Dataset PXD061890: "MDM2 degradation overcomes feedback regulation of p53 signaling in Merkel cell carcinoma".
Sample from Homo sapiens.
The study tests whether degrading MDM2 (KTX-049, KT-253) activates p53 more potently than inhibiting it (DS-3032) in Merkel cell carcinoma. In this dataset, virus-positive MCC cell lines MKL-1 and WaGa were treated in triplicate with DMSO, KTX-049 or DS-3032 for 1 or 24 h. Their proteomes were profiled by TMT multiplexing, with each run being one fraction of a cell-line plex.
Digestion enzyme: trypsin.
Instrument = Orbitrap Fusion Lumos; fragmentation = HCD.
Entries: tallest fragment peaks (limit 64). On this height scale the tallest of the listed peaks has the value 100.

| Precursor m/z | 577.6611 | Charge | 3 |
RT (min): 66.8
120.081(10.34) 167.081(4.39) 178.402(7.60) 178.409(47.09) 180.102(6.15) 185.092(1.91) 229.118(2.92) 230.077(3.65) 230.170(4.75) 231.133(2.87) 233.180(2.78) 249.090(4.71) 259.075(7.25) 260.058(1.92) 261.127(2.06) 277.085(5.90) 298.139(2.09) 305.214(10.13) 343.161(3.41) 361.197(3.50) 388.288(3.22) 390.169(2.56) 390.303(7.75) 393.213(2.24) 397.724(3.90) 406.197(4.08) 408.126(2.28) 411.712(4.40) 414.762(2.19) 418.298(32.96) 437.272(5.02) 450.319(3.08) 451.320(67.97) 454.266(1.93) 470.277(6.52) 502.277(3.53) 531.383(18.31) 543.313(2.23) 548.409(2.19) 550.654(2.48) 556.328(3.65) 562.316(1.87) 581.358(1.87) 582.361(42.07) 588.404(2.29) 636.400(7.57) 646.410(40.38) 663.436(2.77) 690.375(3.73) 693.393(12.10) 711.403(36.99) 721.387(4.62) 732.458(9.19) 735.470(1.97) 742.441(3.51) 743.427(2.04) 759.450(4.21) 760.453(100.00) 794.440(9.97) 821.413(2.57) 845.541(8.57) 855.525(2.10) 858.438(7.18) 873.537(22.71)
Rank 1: (tmtpro)-ILDNLM(ox)EMK(tmtpro), 0.99
Elemental formula: C63[13C]14H133N13[15N]4O22S2; Theoretical neutral mass: 1729.9604 Da; Intensity explained: 73%; Backbone bonds with an ion: 8 of 8; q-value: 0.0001; Organism: Homo sapiens; Order not fixed by the main ion series: none
What each peak is: y1 = 451.320; y2 = 582.361; y3 = 711.403; y4 = 858.438; b1 = 418.298; b2 = 531.383; b3 = 646.410; b4 = 760.453; b5 = 873.537; y3-H2O = 693.393; y4-CH4SO = 794.440; b4-H2O = 742.441; b4-NH3 = 743.427; b5-H2O = 855.525; a1 = 390.303; a4 = 732.458; a5 = 845.541; precursor-CH4SO^3 = 556.328; internal LD = 229.118; internal DN = 230.077; internal M(ox)E-CO = 249.090; internal M(ox)E-H2O = 259.075; internal LM(ox) = 261.127; internal M(ox)E = 277.085; internal LDN = 343.161; internal LM(ox)E = 390.169; internal M(ox)EM = 408.126; intact tag = 305.214